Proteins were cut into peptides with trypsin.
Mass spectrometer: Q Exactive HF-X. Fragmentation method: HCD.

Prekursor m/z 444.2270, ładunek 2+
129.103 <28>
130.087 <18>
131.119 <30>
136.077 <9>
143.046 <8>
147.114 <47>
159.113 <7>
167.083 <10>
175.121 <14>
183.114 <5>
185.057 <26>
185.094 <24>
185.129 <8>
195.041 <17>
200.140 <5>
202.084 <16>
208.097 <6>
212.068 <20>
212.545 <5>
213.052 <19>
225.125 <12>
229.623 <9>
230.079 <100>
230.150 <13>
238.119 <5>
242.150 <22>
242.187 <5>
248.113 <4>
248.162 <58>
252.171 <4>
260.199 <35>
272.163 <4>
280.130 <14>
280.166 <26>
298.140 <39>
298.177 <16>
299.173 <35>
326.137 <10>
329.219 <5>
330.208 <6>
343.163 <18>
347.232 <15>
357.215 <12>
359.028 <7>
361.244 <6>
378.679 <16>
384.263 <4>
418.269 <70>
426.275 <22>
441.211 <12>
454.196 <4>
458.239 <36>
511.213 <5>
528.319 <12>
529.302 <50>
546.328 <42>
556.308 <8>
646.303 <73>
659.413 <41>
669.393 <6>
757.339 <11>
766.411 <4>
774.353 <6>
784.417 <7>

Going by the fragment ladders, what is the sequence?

For precursor m/z 444.2270 and charge 2+: neutral mass 886.439 Da.

y series, C-terminal end first, starting from the mass of water plus a proton (19.018):
y1 175.121: +156.103 = R
y ion 458.239: +283.118 = a gap (could be P + W, in either order)
y ion 646.303: +188.064 = a gap (could be G + M, or S + T, in either order)
y ion 774.353: +128.050 = Q
Final y -> MH+: 113.09 = L/I

We read the b series from the N-terminus, starting from a proton (1.007):
b2 242.150: +241.143 = a gap (could be L/I + Q, in either order)
b3 299.173: +57.023 = G

Across the two ladders, b 299.173 to the complement of y 458.239: 131.04 = M

Sequence with mass gaps: LQGM<283.118>R. Each L may be isoleucine.

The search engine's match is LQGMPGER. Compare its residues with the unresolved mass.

The gap of 283.118 is PGE, calculated 283.117.
Total: 886.433 Da calculated, 886.439 Da from the precursor.

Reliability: strong, 95%
Matched peaks: [(175.121, "y1"), (225.125, "b2-NH3"), (229.623, "y4(2+)"), (242.150, "b2"), (299.173, "b3"), (378.679, "y7-H2O(2+)"), (441.211, "y4-NH3"), (458.239, "y4"), (646.303, "y6"), (757.339, "y7-NH3"), (774.353, "y7")]